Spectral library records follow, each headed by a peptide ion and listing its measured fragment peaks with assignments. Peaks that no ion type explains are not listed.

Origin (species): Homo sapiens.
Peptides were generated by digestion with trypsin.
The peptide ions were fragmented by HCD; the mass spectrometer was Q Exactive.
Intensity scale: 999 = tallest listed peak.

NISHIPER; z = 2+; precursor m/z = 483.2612
x=70.066 y=168 imm. P / x=84.045 y=118 imm. E-H2O / x=86.097 y=635 imm. L/I
x=102.055 y=94 imm. E / x=110.071 y=999 imm. H / x=175.119 y=341 y1
x=200.139 y=904 a2 / x=225.099 y=124 internal SH / x=228.134 y=291 b2
x=326.183 y=151 y5++ / x=338.181 y=118 internal ISH / x=369.698 y=547 y6++
x=401.214 y=647 y3 / x=426.241 y=95 y7++ / x=452.227 y=156 b4
x=474.261 y=75 precursor-H2O++ / x=474.753 y=185 precursor-NH3++ / x=514.298 y=327 y4
x=565.310 y=113 b5 / x=651.356 y=307 y5 / x=738.388 y=987 y6
Estimated confidence: high, 99%